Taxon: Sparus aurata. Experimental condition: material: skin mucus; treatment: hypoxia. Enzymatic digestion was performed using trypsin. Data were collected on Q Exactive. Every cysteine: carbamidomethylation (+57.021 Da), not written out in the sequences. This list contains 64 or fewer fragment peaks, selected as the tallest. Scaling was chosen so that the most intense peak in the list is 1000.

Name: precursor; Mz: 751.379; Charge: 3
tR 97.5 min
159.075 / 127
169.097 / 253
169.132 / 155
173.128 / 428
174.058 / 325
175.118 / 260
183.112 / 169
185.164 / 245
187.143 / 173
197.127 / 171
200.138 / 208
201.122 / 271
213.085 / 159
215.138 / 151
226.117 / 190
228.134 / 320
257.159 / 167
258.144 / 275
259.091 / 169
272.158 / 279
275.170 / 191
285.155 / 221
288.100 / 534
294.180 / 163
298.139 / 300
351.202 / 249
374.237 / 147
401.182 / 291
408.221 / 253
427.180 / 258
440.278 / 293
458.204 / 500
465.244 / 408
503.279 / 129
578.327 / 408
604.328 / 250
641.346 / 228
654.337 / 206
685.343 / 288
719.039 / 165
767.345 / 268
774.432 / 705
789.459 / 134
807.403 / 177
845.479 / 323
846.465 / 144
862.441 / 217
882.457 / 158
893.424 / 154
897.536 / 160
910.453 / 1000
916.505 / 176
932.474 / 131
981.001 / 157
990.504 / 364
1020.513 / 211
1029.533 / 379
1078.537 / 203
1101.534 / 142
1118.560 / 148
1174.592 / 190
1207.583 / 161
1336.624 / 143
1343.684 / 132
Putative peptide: [Acetyl]-MNLQRPQPAEEAAGLTEVQK
Assignment confidence: probable, 90%
Theoretical neutral mass: 2251.1267 Da | Share of listed intensity explained: 41% | Bonds covered: 14 of 19 | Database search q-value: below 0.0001 | Protein: NACHT domain-containing protein (LOC115569878, A0A671WZN5) | Location: 1-20 | Neutral mass: 2251.115 Da | Residues the ladder does not order: P6-Q7, P8-A9, G14-L15, Q19-K20
Annotated peaks: 174.058 is b1 | 257.159 is y2-H2O | 258.144 is y2-NH3 | 272.158 is int. GLT | 275.170 is y2 | 288.100 is b2 | 298.139 is int. PAE | 374.237 is y3 | 401.182 is b3 | 427.180 is int. PAEE | 503.279 is y4 | 604.328 is y5 | 685.343 is b5 | 774.432 is y7 | 862.441 is y16++ | 882.457 is a7 | 893.424 is b7-NH3 | 910.453 is b7 | 916.505 is y9 | 1078.537 is b9 | 1174.592 is y11 | 1207.583 is b10 | 1336.624 is b11